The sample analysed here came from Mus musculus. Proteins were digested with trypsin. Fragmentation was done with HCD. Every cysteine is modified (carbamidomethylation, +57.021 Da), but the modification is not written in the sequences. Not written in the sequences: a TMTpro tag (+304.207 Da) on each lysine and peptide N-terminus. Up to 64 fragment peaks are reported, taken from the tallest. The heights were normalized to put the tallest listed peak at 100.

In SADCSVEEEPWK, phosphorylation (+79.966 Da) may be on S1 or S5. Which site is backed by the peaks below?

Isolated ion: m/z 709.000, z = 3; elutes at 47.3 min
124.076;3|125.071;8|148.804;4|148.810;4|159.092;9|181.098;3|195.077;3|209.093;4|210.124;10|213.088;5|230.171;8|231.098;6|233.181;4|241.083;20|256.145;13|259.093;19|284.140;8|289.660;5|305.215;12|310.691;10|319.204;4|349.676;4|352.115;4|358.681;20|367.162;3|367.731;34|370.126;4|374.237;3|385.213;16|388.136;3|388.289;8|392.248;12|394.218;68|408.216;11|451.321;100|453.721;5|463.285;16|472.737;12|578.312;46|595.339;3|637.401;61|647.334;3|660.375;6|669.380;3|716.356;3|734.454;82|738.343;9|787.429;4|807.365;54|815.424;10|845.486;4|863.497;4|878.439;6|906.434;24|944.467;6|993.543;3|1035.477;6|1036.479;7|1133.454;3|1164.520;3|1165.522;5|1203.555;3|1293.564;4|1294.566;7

The fragment evidence, b1 at 392.248, b2 at 463.285 and b3 at 578.312, agrees with S5 but not with S1. The peptide is SADCS(ph)VEEEPWK; the site is S5.

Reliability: near certain, 99%
Marked peaks: 159.092 -> immonium W, 231.098 -> internal EE-28, 241.083 -> internal EE-18, 256.145 -> internal PW-28, 259.093 -> internal EE, 284.140 -> internal PW, 305.215 -> whole tag, 310.691 -> y2-17^2, 319.204 -> y2^2, 367.731 -> y3^2, 370.126 -> internal EEE-18, 388.136 -> internal EEE, 392.248 -> b1, 451.321 -> y1, 463.285 -> b2, 578.312 -> b3, 637.401 -> y2, 734.454 -> y3, 738.343 -> b4, 807.365 -> b5-98, 845.486 -> y4-18, 863.497 -> y4, 906.434 -> b6-98, 1035.477 -> b7-98, 1036.479 -> b7-98 M+1, 1133.454 -> b7, 1164.520 -> b8-98, 1293.564 -> b9-98